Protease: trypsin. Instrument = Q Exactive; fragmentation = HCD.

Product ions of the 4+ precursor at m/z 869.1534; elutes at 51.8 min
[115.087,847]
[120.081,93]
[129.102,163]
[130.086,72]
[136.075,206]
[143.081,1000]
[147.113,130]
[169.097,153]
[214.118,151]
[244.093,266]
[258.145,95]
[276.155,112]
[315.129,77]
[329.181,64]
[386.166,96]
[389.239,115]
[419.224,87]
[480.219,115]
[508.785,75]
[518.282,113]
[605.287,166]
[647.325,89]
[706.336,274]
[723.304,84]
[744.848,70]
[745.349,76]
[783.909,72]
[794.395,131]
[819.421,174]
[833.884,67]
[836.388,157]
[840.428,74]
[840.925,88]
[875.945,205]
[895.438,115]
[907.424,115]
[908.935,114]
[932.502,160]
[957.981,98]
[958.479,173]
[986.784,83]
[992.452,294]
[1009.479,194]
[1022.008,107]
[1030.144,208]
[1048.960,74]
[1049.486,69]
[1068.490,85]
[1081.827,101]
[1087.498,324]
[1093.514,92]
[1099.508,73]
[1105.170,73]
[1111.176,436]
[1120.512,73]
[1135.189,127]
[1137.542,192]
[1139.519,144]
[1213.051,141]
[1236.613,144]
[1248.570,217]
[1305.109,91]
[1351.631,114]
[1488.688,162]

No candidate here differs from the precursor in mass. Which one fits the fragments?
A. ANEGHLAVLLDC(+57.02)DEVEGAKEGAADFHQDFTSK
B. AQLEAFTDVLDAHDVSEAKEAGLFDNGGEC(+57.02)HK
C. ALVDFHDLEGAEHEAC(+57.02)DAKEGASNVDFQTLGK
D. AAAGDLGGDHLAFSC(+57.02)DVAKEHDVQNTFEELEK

Final answer: D, AAAGDLGGDHLAFSC(+57.02)DVAKEHDVQNTFEELEK. The counts of b and y ions that match are 4 for A, 2 for B, 3 for C and 27 for D.

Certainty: 0.99
Annotation:
- a2, 115.087
- F immonium, 120.081
- y1-H2O, 129.102
- y1-NH3, 130.086
- b2, 143.081
- y1, 147.113
- b3, 214.118
- internal-AGD, 244.093
- y2-H2O, 258.145
- y2, 276.155
- internal-AAGD, 315.129
- internal-AKE, 329.181
- b5, 386.166
- y3, 389.239
- internal-HDVQ, 480.219
- y4, 518.282
- y5, 647.325
- y12++, 744.848
- y12++ isotope, 745.349
- y6, 794.395
- y7, 895.438
- y15++, 908.935
- y16++, 958.479
- y26+++, 992.452
- y8, 1009.479
- y27+++, 1030.144
- y28+++, 1068.490
- y29+++, 1087.498
- y30+++, 1111.176
- y9-NH3, 1120.512
- y9, 1137.542
- y19++, 1139.519
- y20++, 1213.051
- y10, 1236.613
- y21++, 1248.570
- y22++, 1305.109
- y11, 1351.631
- y12, 1488.688